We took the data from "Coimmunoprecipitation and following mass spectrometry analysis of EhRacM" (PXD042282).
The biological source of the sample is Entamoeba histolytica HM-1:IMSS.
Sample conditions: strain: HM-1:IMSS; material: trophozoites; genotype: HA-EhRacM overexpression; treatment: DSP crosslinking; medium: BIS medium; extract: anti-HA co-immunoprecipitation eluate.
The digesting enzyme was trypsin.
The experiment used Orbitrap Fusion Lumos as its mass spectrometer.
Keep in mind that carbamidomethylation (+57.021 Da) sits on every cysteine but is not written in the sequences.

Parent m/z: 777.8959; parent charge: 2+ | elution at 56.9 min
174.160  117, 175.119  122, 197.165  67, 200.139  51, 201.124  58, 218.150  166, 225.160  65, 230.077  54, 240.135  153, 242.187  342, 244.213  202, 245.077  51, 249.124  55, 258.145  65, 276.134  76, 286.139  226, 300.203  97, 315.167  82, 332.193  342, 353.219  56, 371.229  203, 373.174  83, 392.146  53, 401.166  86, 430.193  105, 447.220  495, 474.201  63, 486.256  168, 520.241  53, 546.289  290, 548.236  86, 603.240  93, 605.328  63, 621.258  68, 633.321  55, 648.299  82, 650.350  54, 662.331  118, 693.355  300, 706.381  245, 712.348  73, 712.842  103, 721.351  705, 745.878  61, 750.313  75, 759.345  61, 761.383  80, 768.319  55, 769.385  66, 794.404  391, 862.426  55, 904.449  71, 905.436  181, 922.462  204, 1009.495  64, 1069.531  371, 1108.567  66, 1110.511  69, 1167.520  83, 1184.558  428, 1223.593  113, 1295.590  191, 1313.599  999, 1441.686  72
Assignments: 218.150 -> y2; 332.193 -> y3; 447.220 -> y4; 546.289 -> y5; 693.355 -> y6; 794.404 -> y7; 922.462 -> y8; 1069.531 -> y9; 1184.558 -> y10; 1313.599 -> y11; 1441.686 -> y12; 721.351 -> y12²⁺; 242.187 -> b2; 371.229 -> b3; 486.256 -> b4; 633.321 -> b5; 761.383 -> b6; 862.426 -> b7; 1009.495 -> b8; 1108.567 -> b9; 1223.593 -> b10; 200.139 -> y2-H2O; 201.124 -> y2-NH3; 315.167 -> y3-NH3; 430.193 -> y4-NH3; 904.449 -> y8-H2O; 905.436 -> y8-NH3; 1167.520 -> y10-NH3; 1295.590 -> y11-H2O; 648.299 -> y11-H2O²⁺; 712.348 -> y12-H2O²⁺; 712.842 -> y12-NH3²⁺; 225.160 -> b2-NH3; 353.219 -> b3-H2O; 605.328 -> a5; 769.385 -> parent-NH3²⁺; 230.077 -> int. DN; 240.135 -> int. KE-H2O; 245.077 -> int. ED; 249.124 -> int. TF; 258.145 -> int. KE; 276.134 -> int. FQ; 373.174 -> int. KED; 392.146 -> int. EDF; 520.241 -> int. KEDF
Sequence: IKEDFQTFVDNAK
Confidence: near certain, 99%
Chemical formula: C70H107N17O23; Bonds covered: 11 of 12; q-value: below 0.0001; Protein: Uncharacterized protein (EHI_083620, C4M946); Organism: Entamoeba histolytica; Observed mass: 1553.777 Da; Residues whose order the peaks leave open: A12-K13